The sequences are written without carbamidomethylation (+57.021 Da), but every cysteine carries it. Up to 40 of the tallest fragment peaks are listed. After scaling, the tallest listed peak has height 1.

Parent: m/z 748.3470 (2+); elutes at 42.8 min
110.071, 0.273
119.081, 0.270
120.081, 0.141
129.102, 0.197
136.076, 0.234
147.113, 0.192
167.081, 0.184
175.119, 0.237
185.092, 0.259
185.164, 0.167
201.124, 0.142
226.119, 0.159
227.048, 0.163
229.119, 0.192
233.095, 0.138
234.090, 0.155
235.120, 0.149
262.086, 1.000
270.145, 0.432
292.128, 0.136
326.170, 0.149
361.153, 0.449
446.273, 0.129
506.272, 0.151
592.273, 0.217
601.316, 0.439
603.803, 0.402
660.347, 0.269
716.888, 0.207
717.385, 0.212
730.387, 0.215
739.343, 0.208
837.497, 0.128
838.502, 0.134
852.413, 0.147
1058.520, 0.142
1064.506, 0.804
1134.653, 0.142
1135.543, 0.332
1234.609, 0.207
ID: TCVAPDIFAENMK
Confidence in the match: 99%
Modifications: only the fixed ones | Mass error: -3.5 ppm | Explained intensity: 41% | Bond coverage: 6 of 12 | Protein match: Hydroxymethylglutaryl-CoA synthase (HMGCS1, F6RJG0) | Organism: Bos taurus | Precursor neutral mass: 1494.679 Da | Residues the ladder does not order: T1-C2, P5-I7, A9-M12
Ions assigned:
120.081 imm F
129.102 y1-18
147.113 y1
234.090 a2
262.086 b2
326.170 internal PDI
361.153 b3
592.273 y5
739.343 y6
1064.506 y9
1135.543 y10
1234.609 y11

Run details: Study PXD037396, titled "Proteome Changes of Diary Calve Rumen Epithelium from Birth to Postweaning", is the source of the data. The sample material stems from Bos taurus. Conditions of this sample: strain: Holstein; material: rumen epithelium. Proteolysis: trypsin. Acquisition: HCD on Q Exactive HF.